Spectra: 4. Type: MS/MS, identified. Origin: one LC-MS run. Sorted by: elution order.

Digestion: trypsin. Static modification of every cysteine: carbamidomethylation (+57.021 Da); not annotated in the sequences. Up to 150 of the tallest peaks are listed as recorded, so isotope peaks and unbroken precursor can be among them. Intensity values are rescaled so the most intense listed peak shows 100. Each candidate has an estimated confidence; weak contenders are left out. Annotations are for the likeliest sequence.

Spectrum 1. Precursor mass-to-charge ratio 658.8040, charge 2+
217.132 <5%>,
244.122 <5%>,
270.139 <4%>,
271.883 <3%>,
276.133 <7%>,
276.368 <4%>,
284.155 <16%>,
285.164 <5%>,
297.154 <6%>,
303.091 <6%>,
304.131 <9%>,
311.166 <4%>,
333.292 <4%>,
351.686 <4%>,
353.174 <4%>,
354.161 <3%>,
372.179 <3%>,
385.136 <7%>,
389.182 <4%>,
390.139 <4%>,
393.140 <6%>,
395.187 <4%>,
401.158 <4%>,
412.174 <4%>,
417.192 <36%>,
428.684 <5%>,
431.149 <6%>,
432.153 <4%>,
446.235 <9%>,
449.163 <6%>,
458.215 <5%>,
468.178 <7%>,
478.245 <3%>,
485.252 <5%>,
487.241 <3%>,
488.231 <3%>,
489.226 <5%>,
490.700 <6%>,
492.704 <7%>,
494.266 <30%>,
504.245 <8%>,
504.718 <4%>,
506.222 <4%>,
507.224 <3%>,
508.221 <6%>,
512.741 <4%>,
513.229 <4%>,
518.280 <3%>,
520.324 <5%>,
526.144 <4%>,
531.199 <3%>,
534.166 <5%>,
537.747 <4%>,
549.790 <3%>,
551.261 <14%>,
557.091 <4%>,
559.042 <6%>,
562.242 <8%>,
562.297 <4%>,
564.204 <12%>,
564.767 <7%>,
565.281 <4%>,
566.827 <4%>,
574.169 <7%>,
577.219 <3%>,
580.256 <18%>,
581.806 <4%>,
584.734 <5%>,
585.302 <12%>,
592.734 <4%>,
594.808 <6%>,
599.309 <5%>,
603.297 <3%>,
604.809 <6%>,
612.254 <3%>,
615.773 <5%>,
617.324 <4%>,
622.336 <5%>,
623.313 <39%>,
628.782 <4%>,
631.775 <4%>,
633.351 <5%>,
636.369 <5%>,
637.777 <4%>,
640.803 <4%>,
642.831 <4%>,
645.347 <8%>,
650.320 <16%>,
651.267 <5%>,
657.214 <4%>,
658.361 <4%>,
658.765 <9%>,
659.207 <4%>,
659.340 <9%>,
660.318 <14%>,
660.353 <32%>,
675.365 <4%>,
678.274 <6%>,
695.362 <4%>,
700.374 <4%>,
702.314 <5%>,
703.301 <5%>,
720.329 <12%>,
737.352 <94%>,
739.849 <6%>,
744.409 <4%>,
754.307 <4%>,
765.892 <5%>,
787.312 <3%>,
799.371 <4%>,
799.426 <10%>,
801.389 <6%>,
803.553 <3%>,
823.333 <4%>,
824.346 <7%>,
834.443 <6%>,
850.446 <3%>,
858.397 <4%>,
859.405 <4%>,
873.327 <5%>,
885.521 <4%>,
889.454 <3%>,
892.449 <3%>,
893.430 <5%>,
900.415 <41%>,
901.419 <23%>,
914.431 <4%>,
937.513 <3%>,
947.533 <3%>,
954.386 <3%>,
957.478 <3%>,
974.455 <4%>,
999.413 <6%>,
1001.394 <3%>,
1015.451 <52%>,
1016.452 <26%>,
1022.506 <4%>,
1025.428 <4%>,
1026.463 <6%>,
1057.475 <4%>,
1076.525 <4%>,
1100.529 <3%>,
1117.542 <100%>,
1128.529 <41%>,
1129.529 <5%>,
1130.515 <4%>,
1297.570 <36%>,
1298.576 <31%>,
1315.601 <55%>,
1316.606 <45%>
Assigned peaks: 494.266 is y4; 623.313 is y5; 737.352 is y6; 900.415 is y7; 1015.451 is y8; 508.221 is y8^2+; 1128.529 is y9; 564.767 is y9^2+; 417.192 is b4; 580.256 is b5; 823.333 is b7; 720.329 is y6-NH3; 284.155 is b3-H2O; 562.242 is b5-H2O; 1316.606 is p; 393.140 is int(DYN); 506.222 is int(IDYN); 901.419 is y7 isotope; 1016.452 is y8 isotope; 1129.529 is y9 isotope
Sequence: STIDYNEYVGR
Chance of being right: 99%
Alternative assignments: -
Modifications: none
Error: -8.3 ppm
Explained intensity: 37%
Bonds covered: 6 of 10
Specificity: one end was not made by the enzyme

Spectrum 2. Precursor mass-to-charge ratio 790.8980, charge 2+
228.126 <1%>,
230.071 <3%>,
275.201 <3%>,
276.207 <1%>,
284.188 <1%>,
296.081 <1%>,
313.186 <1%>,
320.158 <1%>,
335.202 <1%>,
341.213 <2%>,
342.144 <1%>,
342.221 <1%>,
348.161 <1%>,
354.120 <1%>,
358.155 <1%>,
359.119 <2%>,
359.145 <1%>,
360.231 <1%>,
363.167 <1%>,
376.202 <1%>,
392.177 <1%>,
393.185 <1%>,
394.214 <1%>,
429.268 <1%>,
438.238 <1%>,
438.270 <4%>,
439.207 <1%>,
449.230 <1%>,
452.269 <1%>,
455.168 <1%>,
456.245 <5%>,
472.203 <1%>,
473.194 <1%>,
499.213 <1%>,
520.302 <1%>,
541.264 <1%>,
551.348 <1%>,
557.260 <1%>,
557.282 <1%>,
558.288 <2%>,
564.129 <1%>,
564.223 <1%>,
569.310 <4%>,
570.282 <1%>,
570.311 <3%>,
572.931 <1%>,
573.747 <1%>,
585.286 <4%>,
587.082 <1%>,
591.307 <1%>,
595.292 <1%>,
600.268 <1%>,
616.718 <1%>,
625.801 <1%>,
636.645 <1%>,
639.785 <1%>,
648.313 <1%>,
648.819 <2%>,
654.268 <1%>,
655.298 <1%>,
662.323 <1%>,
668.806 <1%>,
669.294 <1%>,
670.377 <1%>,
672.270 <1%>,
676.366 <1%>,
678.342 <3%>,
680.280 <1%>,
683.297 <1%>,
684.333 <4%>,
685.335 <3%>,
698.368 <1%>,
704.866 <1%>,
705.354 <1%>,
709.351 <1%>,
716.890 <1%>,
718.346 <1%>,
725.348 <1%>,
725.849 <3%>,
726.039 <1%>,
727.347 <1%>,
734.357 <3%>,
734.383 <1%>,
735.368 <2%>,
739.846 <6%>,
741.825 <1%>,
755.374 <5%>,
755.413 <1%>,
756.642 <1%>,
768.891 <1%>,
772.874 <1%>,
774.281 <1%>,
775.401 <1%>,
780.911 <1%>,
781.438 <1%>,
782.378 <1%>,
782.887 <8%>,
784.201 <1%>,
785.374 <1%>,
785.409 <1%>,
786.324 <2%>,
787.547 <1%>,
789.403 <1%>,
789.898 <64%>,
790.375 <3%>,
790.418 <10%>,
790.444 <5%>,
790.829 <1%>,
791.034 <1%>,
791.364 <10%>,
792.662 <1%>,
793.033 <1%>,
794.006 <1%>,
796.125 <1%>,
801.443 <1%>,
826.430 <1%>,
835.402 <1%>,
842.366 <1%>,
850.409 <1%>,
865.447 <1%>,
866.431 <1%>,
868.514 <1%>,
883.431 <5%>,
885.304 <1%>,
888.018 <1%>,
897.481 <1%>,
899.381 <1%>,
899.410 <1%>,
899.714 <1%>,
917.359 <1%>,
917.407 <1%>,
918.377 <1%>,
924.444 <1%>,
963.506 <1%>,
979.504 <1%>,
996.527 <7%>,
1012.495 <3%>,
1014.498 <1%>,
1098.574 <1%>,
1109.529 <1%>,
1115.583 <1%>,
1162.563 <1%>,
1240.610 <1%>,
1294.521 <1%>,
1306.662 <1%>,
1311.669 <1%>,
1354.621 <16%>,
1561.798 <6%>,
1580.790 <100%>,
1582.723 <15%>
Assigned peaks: 438.270 is y3; 569.310 is y4; 684.333 is y5; 755.374 is y6; 883.431 is y7; 996.527 is y8; 1354.621 is y11; 734.357 is y12^2+; 341.213 is b3; 456.245 is b4; 585.286 is b5; 698.368 is b6; 826.430 is b7; 1012.495 is b9; 668.806 is y11-H2O^2+; 669.294 is y11-NH3^2+; 725.348 is y12-H2O^2+; 725.849 is y12-NH3^2+; 438.238 is b4-H2O; 670.377 is a6; 782.378 is p-NH3^2+; 1580.790 is p; 313.186 is int(LQA); 359.119 is int(NDE); 472.203 is int(INDE); 570.311 is y4 isotope; 685.335 is y5 isotope
Sequence: LINDELQADMYKK
Chance of being right: 99%
Alternative assignments: -
Modifications: none
Error: -6.4 ppm
Explained intensity: 45%
Bonds covered: 10 of 12
Specificity: one end was not made by the enzyme

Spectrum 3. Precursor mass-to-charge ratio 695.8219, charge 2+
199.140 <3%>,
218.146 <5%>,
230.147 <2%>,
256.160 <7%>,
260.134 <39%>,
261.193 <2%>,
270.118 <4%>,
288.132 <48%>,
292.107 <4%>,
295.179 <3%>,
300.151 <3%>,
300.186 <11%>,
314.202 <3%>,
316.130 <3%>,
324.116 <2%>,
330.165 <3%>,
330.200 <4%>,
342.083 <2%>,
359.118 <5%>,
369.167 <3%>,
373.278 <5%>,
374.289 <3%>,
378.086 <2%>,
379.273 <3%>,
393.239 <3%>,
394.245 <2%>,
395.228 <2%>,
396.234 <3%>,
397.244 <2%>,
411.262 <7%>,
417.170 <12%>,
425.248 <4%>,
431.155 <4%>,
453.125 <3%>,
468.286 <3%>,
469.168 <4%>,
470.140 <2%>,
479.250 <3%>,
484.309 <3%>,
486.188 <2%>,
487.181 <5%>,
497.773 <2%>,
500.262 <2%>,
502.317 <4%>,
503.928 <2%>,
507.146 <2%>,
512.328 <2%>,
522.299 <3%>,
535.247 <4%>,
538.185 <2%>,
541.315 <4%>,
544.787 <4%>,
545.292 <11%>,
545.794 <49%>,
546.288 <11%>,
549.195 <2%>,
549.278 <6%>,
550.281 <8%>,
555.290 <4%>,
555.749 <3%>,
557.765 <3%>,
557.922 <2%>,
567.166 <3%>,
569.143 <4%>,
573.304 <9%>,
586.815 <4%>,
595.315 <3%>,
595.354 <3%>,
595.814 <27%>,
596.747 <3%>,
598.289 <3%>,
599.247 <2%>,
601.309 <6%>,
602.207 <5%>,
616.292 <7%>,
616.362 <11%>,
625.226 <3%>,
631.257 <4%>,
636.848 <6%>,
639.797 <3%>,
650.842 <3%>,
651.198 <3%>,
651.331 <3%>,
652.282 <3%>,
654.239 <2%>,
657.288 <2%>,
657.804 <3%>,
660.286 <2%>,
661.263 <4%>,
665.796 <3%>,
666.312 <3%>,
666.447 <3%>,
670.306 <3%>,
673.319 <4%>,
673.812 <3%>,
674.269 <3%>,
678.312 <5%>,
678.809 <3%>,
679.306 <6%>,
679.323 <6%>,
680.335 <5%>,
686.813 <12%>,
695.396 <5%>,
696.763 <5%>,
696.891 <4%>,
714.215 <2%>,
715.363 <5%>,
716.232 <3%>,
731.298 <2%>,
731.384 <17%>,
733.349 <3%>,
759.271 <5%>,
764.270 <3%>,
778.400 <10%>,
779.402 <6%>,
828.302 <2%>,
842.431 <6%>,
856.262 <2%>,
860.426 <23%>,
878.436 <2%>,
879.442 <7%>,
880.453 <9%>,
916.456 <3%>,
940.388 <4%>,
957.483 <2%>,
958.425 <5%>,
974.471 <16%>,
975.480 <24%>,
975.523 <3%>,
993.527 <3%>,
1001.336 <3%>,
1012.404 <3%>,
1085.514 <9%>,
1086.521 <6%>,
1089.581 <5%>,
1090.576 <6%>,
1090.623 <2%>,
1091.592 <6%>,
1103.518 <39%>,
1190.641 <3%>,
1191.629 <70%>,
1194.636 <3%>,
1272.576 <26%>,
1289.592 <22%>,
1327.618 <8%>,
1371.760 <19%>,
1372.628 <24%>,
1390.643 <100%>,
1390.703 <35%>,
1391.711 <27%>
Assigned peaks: 373.278 is y3; 502.317 is y4; 616.362 is y5; 731.384 is y6; 860.426 is y7; 974.471 is y8; 1103.518 is y9; 1289.592 is y10; 288.132 is b2; 417.170 is b3; 484.309 is y4-H2O; 842.431 is y7-H2O; 1085.514 is y9-H2O; 1272.576 is y10-NH3; 270.118 is b2-H2O; 1001.336 is b8-NH3; 260.134 is a2; 686.813 is p-H2O^2+; 1390.643 is p; 359.118 is int(NED); 1086.521 is y9-H2O isotope
Sequence: TWENEDNEILK
Chance of being right: 99%
Alternative assignments: -
Modifications: none
Error: -8.6 ppm
Explained intensity: 35%
Bonds covered: 8 of 10
Specificity: one end was not made by the enzyme

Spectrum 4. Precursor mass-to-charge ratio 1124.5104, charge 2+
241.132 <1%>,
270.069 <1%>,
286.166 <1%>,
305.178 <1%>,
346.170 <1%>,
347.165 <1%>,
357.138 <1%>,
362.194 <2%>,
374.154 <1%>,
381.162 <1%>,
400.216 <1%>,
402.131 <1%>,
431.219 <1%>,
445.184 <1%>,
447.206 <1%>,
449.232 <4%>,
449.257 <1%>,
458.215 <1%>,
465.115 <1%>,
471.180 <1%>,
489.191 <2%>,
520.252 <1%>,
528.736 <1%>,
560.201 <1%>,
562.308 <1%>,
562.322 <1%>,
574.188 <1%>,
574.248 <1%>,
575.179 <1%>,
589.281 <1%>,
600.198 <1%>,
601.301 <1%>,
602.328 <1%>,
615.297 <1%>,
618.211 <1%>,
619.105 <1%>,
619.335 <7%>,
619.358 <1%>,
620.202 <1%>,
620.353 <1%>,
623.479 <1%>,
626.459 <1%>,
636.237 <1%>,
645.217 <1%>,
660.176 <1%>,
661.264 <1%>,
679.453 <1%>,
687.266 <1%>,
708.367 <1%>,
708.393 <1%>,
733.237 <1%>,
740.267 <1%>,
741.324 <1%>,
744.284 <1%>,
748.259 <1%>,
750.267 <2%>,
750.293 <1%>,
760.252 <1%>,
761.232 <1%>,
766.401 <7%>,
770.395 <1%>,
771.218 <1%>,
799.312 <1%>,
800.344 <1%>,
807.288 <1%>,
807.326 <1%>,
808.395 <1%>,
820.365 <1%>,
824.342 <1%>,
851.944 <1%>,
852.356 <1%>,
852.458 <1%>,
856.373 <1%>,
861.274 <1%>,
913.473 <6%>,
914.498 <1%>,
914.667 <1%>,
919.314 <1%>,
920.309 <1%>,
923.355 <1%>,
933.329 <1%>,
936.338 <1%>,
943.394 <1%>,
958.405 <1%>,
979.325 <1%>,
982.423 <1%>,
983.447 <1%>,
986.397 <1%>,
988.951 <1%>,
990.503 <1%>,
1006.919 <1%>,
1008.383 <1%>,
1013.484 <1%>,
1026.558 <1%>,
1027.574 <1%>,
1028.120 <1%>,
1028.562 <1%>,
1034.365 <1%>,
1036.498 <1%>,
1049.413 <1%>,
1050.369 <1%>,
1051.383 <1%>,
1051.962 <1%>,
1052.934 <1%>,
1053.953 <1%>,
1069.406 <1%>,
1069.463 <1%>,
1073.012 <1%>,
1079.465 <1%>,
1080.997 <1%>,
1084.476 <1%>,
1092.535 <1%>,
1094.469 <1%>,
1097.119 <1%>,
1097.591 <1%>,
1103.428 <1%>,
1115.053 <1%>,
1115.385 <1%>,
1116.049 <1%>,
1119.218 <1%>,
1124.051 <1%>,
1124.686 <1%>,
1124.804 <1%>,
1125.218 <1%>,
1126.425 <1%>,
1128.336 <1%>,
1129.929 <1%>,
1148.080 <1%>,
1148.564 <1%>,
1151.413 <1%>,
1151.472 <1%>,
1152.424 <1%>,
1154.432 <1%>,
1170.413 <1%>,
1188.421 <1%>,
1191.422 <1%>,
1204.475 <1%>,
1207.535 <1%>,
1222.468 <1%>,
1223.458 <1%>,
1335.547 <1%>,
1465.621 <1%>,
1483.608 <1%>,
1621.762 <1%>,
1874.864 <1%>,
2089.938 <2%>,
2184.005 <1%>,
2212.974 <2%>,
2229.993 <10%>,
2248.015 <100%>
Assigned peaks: 305.178 is y3; 449.232 is y5; 562.322 is y6; 619.335 is y7; 766.401 is y8; 913.473 is y9; 1026.558 is y10; 1097.591 is y11; 1874.864 is y18; 2089.938 is y20; 1080.997 is y21^2+; 489.191 is b5; 750.267 is b7; 807.288 is b8; 936.338 is b9; 1050.369 is b10; 1151.413 is b11; 1222.468 is b12; 1335.547 is b13; 431.219 is y5-H2O; 357.138 is b4-NH3; 471.180 is b5-H2O; 618.211 is b6-H2O; 733.237 is b7-NH3; 919.314 is b9-NH3; 2248.015 is p; 400.216 is int(NTAI); 920.309 is b9-NH3 isotope; 1152.424 is b11 isotope
Sequence: SANTDM[Oxidation]NGENTAIFFGLSGTGK
Chance of being right: 90%
Alternative assignments: -
Modifications: oxidation on M6
Error: -2.3 ppm
Explained intensity: 73%
Bonds covered: 16 of 21
Specificity: one end was not made by the enzyme